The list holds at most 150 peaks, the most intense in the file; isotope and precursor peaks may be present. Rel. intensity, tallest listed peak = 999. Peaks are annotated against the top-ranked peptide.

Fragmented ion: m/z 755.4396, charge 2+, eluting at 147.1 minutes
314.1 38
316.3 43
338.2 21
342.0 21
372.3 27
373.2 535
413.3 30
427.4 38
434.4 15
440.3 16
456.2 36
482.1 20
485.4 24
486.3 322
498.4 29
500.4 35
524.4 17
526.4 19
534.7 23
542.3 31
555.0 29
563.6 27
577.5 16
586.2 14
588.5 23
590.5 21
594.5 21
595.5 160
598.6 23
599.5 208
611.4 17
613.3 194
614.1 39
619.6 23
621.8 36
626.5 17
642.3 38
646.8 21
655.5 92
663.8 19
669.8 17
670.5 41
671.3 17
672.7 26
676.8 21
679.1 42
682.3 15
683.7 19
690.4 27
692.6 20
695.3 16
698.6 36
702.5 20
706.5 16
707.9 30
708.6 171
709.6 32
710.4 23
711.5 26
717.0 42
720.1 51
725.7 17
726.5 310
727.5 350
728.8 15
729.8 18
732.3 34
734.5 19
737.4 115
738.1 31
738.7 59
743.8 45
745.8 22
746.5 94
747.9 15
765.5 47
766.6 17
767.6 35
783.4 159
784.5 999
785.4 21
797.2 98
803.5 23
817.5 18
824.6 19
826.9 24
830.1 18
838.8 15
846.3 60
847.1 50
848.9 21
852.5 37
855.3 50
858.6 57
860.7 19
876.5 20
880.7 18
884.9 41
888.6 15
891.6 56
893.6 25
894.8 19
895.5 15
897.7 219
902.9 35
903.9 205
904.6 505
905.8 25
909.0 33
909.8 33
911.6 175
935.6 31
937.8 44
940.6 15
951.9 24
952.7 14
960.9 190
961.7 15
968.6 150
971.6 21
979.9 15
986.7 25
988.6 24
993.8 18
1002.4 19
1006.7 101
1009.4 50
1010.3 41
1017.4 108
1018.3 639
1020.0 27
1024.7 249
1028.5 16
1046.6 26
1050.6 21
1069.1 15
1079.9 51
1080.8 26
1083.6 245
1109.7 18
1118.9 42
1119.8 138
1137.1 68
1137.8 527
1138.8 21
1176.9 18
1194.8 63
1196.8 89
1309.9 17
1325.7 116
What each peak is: 316.3 is y2+ | 373.2 is y3+ | 486.3 is y4+ | 599.5 is y5+ | 727.5 is y6+ | 784.5 is y7+ | 897.7 is y8+ | 968.6 is y9+ | 1083.6 is y10+ | 1196.8 is y11+ | 655.5 is y12++ | 427.4 is b4+ | 613.3 is b6+ | 726.5 is b7+ | 783.4 is b8+ | 911.6 is b9+ | 1024.7 is b10+ | 1137.8 is b11+ | 1194.8 is b12+ | 1325.7 is b13+ | 595.5 is b6-H2O+ | 708.6 is b7-H2O+ | 765.5 is b8-H2O+ | 893.6 is b9-H2O+ | 1006.7 is b10-H2O+ | 1119.8 is b11-H2O+ | 698.6 is a7+ | 746.5 is parent-H2O++ | 709.6 is b7-H2O+ isotope | 766.6 is b8-H2O+ isotope | 785.4 is y7+ isotope | 1138.8 is b11+ isotope
Top hit: SIIIDAIGQLIGMR(+10)
Confidence: high, 99%
Modified residues: a heavy SILAC label on R14
Formula: C60[13C]6H118N14[15N]4O19S
Precursor mass error: +1.5 ppm
Intensity explained: 55%
Backbone bonds with an ion: 12 of 13
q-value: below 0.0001
From protein: DNA repair protein RecN (recN, A0A0H3KCW4)
Protein positions: 36-49
Protein's organism: Staphylococcus aureus
Observed mass: 1508.865 Da

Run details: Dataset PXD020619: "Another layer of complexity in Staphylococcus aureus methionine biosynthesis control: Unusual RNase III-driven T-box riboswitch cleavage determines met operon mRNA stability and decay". Species: Staphylococcus aureus subsp. aureus str. Newman. Digestion: trypsin. Tandem mass spectra were obtained by CID. Fragments were measured at unit resolution, so match them within 0.5 m/z.